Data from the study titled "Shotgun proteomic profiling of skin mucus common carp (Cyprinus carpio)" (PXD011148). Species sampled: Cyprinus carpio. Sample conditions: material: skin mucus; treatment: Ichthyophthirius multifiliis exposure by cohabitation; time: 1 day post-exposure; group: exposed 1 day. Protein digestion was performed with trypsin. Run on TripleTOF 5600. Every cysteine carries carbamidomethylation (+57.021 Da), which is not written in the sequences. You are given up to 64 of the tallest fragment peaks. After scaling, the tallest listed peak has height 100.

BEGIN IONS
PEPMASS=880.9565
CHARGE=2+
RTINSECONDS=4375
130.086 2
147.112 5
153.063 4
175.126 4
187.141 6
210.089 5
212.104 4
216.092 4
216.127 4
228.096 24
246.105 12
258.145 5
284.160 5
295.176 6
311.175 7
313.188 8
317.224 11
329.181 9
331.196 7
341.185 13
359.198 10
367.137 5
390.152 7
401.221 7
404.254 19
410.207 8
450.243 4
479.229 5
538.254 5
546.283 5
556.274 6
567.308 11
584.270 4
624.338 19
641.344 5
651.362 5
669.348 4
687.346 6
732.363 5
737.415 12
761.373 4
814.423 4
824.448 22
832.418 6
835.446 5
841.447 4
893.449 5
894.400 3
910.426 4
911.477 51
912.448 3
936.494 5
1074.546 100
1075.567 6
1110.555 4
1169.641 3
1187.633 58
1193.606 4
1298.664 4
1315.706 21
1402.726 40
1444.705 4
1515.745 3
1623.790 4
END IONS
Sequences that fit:
1. GSTLSQIYSSLGYSGLK | 99%
Modifications: none
Chemical formula: C78H125N19O27
Bonds covered: 13 of 16
Observed mass: 1759.898 Da
Ion assignments: 130.086 -> y1-NH3, 147.112 -> y1, 228.096 -> b3-H2O, 246.105 -> b3, 258.145 -> int(SLG), 317.224 -> y3, 329.181 -> int(LSQ), 331.196 -> a4, 341.185 -> b4-H2O, 359.198 -> b4, 404.254 -> y4, 556.274 -> b6-H2O, 567.308 -> y5, 624.338 -> y6, 669.348 -> b7-H2O, 737.415 -> y7, 824.448 -> y8, 832.418 -> b8-H2O, 911.477 -> y9, 1074.546 -> y10, 1169.641 -> y11-H2O, 1187.633 -> y11, 1298.664 -> y12-NH3, 1315.706 -> y12, 1402.726 -> y13, 1444.705 -> b14